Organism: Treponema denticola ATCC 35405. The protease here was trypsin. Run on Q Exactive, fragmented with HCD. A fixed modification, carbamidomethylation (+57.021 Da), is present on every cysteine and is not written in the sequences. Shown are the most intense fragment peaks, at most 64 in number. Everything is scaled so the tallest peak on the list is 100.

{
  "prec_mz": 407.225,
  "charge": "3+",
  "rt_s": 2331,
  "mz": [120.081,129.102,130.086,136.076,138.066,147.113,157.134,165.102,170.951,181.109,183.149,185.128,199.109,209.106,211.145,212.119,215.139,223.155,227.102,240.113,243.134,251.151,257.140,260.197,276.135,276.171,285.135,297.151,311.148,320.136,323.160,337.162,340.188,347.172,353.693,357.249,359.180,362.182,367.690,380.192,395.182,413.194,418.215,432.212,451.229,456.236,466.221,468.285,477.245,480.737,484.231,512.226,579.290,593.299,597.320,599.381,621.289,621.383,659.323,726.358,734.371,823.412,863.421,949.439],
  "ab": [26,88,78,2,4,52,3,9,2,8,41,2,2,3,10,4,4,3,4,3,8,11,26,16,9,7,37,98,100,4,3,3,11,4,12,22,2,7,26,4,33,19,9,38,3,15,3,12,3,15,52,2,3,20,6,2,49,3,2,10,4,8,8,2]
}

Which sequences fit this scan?
HFQAHLEPIK (0.99)

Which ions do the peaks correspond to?
120.081: F immonium; 129.102: y1-H2O+; 130.086: y1-NH3+; 147.113: y1+; 183.149: int PI-CO; 199.109: int EP-CO; 211.145: int PI; 215.139: int LE-CO; 223.155: int HL-CO; 227.102: int EP; 243.134: int LE; 251.151: int HL; 257.140: a2+; 260.197: y2+; 276.135: int FQ; 285.135: b2+; 311.148: b5++; 337.162: int QAH; 340.188: int LEP; 347.172: int FQA; 357.249: y3+; 359.180: b6-NH3++; 362.182: int HLE-H2O; 367.690: b6++; 380.192: int HLE; 395.182: b3-H2O+; 413.194: b3+; 432.212: b7++; 451.229: int AHLE; 456.236: a4+; 466.221: b4-H2O+; 468.285: y4-H2O+; 477.245: int HLEP; 480.737: b8++; 484.231: b4+; 593.299: a5+; 599.381: y5+; 621.289: b5+; 734.371: b6+; 863.421: b7+

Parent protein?
Tryptophanase (tnaA, Q73R41), residues 450 to 459.

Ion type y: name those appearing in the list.
y1, y2, y3 and y5.

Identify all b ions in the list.
b2, b3, b4, b5, b6, b7 and b8.